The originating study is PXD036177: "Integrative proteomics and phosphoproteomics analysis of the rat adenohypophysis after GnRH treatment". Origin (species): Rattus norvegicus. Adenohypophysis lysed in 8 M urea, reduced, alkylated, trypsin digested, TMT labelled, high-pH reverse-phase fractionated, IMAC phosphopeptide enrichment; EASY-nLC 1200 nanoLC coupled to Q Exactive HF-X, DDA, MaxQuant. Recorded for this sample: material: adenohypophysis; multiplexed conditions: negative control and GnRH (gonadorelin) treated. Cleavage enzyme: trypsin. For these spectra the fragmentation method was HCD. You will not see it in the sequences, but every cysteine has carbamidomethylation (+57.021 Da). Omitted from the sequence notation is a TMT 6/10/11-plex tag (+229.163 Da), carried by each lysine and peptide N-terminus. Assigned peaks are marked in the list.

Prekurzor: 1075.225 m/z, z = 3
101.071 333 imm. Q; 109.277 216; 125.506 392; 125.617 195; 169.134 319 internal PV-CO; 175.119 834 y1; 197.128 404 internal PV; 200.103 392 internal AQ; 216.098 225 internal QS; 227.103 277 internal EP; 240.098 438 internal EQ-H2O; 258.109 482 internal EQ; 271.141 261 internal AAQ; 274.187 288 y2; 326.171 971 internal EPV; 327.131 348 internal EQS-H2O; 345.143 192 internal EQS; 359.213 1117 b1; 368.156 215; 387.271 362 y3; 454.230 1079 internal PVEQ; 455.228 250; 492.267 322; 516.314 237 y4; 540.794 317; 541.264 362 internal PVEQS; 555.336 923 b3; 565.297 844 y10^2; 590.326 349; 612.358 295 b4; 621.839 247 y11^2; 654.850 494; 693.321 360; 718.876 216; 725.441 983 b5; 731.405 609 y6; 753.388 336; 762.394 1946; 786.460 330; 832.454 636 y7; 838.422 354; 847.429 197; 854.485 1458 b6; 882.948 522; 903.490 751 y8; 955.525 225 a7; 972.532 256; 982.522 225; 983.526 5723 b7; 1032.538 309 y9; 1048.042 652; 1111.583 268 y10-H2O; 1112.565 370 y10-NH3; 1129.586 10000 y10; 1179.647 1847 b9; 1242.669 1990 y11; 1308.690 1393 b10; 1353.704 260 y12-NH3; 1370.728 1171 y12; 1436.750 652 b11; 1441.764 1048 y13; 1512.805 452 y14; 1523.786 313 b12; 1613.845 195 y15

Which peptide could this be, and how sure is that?
EPVGLEEPVEQSSTAAQLPEATSQELVR
Reliability: near certain

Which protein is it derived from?
Scaffold attachment factor B2 (Safb2, A0A8I6AJV7), residues 354 to 381.

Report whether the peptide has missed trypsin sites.
Zero missed sites.